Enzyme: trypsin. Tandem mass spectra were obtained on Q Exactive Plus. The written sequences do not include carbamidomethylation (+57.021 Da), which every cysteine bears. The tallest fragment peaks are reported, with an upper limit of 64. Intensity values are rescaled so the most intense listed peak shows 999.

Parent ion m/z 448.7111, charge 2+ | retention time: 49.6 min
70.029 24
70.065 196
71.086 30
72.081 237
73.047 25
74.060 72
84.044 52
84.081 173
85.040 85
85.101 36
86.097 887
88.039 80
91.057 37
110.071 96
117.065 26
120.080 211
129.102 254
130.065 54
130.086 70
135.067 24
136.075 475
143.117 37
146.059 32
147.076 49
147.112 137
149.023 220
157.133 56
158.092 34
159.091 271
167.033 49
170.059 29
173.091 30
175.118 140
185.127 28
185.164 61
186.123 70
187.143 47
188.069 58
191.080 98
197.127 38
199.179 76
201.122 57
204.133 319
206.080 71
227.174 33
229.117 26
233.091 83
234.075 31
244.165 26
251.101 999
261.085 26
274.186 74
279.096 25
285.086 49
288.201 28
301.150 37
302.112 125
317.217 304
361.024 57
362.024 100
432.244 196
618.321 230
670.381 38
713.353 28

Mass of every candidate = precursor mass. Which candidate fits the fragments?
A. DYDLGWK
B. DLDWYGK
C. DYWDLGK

DYWDLGK (C).

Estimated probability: 0.98
Assigned peaks: 147.112: y1; 204.133: y2; 317.217: y3; 432.244: y4; 618.321: y5; 279.096: b2; 129.102: y1-18; 130.086: y1-17; 186.123: y2-18; 301.150: y5-17(2+); 261.085: b2-18; 88.039: a1; 251.101: a2; 201.122: internal DL-28; 229.117: internal DL; 302.112: internal WD; 84.081: imm(K-17); 86.097: imm(L/I); 136.075: imm(Y); 159.091: imm(W)